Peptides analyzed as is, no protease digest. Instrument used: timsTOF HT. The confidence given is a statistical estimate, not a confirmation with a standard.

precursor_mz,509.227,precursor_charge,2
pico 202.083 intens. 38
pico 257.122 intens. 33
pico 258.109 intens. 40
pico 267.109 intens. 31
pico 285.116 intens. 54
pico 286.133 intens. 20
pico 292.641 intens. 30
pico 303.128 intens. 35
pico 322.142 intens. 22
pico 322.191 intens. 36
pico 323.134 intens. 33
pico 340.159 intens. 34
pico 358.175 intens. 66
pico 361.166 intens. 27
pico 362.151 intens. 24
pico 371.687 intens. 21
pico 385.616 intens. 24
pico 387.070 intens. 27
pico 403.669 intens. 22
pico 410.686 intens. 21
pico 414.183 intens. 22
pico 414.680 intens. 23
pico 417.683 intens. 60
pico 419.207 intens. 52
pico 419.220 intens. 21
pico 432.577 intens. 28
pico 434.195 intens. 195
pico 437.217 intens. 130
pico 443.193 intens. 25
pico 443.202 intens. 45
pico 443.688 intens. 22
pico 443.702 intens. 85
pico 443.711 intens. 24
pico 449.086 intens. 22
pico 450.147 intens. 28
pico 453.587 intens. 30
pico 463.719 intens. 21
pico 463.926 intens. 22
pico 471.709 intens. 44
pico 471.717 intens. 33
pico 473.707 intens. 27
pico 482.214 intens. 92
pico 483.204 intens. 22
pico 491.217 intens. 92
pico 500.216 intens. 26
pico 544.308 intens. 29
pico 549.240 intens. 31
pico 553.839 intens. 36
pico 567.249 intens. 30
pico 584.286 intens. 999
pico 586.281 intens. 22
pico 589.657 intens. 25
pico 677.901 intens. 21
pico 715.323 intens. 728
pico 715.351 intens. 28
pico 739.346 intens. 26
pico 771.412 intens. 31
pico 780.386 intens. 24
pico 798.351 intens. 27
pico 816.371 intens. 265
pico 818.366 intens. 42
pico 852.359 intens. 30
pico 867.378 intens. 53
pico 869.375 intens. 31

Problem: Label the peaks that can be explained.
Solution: 437.217 y3+; 584.286 y4+; 292.641 y4++; 715.323 y5+; 816.371 y6+; 202.083 b3+; 303.128 b4+; 852.359 b8+; 419.207 y3-H2O+; 567.249 y4-NH3+; 798.351 y6-H2O+; 443.202 y7-H2O++; 443.688 y7-NH3++; 471.709 y8-H2O++; 285.116 b4-H2O+; 417.683 b8-H2O++; 500.216 prec-H2O++

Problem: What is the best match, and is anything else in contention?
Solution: GGSTMFRDF [confident, 99%]